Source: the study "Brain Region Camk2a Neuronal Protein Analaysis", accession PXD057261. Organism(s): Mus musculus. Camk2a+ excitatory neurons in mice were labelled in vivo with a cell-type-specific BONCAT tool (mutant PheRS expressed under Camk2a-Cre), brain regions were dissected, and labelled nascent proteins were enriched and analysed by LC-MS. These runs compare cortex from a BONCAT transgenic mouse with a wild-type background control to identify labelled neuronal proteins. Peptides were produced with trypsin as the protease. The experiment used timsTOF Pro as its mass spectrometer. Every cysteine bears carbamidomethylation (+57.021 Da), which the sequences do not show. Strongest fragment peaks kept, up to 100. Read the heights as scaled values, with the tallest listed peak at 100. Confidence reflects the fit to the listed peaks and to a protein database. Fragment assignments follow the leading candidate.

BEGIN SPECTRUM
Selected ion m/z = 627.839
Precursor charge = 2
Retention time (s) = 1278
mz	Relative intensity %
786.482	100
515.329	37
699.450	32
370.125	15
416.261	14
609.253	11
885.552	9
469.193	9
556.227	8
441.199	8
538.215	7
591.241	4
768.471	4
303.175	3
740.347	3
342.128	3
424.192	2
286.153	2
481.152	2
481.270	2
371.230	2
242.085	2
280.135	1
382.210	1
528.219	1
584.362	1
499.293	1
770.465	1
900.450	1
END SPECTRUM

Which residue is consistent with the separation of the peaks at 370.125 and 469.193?
Gap of 99.068 observed, consistent with residue mass 99.068 for valine (V).

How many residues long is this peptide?
Its length is 11 residues.

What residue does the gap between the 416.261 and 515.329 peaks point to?
Gap: 99.068 | Match: valine (V) | Residue mass: 99.068

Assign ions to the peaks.
y2 +QR: 303.175
y3 +I: 416.261
y4 +V: 515.329
y6 +AI: 699.450
y7 +S: 786.482
y8 +V: 885.552
b3 +(-17.03)-QEE: 370.125
b4 +V: 469.193
b5 +S: 556.227
b7 +AI: 740.347
y2-NH3: 286.153
y7-H2O: 768.471
b5-H2O: 538.215
b6-H2O: 609.253
a3: 342.128
a4: 441.199
internal VSAI: 371.230

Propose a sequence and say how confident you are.
(-17.03)-QEEVSAIVIQR
Confidence: confident